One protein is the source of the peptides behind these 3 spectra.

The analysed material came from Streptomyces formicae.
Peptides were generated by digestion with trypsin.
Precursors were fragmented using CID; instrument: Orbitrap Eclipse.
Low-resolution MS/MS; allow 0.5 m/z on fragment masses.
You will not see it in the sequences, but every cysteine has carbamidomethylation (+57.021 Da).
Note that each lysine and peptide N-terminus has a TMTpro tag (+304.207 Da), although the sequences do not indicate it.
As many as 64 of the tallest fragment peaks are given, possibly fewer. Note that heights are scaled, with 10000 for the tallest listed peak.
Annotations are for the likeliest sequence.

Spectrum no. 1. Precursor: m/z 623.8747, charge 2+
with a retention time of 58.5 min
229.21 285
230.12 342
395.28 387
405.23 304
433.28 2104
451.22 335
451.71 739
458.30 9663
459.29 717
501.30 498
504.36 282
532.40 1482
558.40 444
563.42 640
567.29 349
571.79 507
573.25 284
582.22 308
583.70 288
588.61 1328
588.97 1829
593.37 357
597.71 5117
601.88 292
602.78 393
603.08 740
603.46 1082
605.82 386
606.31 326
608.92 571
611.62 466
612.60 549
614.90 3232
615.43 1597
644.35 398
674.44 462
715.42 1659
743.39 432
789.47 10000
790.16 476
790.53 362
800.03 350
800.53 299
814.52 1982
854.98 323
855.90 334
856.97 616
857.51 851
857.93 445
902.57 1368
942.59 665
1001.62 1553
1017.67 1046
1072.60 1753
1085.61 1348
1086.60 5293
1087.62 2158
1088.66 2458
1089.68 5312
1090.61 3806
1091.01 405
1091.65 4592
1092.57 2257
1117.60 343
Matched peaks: 458.30 -> y(4)+, 644.35 -> y(6)+ +AD, 715.42 -> y(7)+ +A, 814.52 -> y(8)+ +V, 433.28 -> b(1)+ +Q, 532.40 -> b(2)+ +V, 603.46 -> b(3)+ +A, 674.44 -> b(4)+ +A, 789.47 -> b(5)+ +D, 902.57 -> b(6)+ +L, 1001.62 -> b(7)+ +V, 1072.60 -> b(8)+ +A, 229.21 -> y(2)-NH3+, 405.23 -> a(1)+, 504.36 -> a(2)+, 614.90 -> prec-H2O++, 459.29 -> y(4)+ M+1
Candidate: QVAADLVAR
Certainty: secure, 99%

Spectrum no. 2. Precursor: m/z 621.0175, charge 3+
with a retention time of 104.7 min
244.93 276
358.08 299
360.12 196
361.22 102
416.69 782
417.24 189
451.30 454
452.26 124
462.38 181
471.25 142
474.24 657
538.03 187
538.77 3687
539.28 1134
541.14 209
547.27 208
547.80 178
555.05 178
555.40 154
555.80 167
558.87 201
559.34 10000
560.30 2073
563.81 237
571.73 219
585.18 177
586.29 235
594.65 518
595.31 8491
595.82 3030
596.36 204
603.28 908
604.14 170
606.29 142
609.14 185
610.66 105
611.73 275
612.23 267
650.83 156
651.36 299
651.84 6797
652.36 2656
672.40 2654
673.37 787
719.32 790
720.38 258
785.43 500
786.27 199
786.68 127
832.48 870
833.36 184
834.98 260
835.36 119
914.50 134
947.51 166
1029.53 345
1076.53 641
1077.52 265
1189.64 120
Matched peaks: 559.34 -> y(4)+, 672.40 -> y(5)+ +L, 785.43 -> y(6)+ +L, 914.50 -> y(7)+ +E, 1029.53 -> y(8)+ +D, 571.73 -> y(9)++ +L, 832.48 -> b(5)+, 947.51 -> b(6)+ +D, 474.24 -> b(6)++, 1076.53 -> b(7)+ +E, 538.77 -> b(7)++, 1189.64 -> b(8)+ +L, 595.31 -> b(8)++, 651.84 -> b(9)++ +L, 586.29 -> b(8)-H2O++, 834.98 -> b(12)-H2O++, 560.30 -> y(4)+ M+1, 673.37 -> y(5)+ M+1, 786.27 -> y(6)+ M+1, 833.36 -> b(5)+ M+1, 1077.52 -> b(7)+ M+1
Candidate: TEALLDELLPTWR
Certainty: secure, 99%

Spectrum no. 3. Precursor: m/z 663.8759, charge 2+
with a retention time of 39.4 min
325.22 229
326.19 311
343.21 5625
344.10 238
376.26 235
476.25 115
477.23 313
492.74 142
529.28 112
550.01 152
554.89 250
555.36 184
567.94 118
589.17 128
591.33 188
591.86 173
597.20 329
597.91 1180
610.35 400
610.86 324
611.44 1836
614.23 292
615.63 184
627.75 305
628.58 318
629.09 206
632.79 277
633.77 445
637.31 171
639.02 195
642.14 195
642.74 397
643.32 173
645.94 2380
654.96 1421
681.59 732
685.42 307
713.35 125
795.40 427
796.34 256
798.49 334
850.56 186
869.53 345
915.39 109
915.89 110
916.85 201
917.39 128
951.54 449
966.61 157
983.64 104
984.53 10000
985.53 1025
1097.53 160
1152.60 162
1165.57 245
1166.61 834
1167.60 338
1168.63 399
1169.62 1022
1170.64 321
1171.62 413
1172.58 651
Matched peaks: 343.21 -> y(3)+ +PAR, 951.54 -> y(9)+, 376.26 -> b(1)+ +A, 477.23 -> b(2)+ +T, 614.23 -> b(3)+ +H, 685.42 -> b(4)+ +A, 798.49 -> b(5)+ +L, 869.53 -> b(6)+ +A, 984.53 -> b(7)+ +D, 1152.60 -> b(9)+ +PA, 325.22 -> y(3)-H2O+, 326.19 -> y(3)-NH3+, 654.96 -> prec-H2O++, 985.53 -> b(7)+ M+1
Candidate: ATHALADPAR
Certainty: secure, 99%

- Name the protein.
  Bacterial transcriptional activator domain-containing protein (KY5_4695, A0A291QE28).

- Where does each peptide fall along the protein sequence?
  ATHALADPAR (970-979), QVAADLVAR (982-990), TEALLDELLPTWR (1000-1012).

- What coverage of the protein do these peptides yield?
  Covered: 32 of 1019 residues = 3%.